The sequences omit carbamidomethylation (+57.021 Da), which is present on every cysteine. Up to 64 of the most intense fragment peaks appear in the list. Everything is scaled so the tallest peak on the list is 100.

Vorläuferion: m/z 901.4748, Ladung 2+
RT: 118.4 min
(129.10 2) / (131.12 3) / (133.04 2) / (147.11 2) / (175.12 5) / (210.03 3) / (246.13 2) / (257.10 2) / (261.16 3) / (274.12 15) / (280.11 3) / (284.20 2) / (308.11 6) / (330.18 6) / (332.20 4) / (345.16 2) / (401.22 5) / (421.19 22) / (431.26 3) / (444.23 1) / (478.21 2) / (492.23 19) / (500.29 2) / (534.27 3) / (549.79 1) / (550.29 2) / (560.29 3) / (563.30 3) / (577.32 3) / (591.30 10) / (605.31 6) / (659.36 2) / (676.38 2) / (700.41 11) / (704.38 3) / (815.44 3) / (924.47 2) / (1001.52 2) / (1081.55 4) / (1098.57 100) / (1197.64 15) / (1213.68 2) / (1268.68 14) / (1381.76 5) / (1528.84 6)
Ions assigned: 133.04 (imm C(cam)); 175.12 (y1); 246.13 (a2); 261.16 (internal FL); 274.12 (b2); 280.11 (internal CF-CO); 284.20 (internal LAV); 308.11 (internal CF); 332.20 (internal FLA); 421.19 (b3); 431.26 (internal FLAV); 492.23 (internal CFLA); 534.27 (b4); 549.79 (y9++); 577.32 (a5); 605.31 (b5); 676.38 (a6); 700.41 (y6); 704.38 (b6); 815.44 (y7); 1001.52 (y8); 1081.55 (y9-NH3); 1098.57 (y9); 1197.64 (y10); 1268.68 (y11); 1381.76 (y12); 1528.84 (y13)
Top candidate: ICFLAVPWDQGQIVR
Chance of being right: 99%
PTMs: only the fixed ones | Molecular formula: C83H128N22O21S | Monoisotopic mass: 1800.9345 Da | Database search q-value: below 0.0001 | Precursor neutral mass: 1800.935 Da

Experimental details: Enzymatic digestion was performed using trypsin. Instrument used: Q Exactive.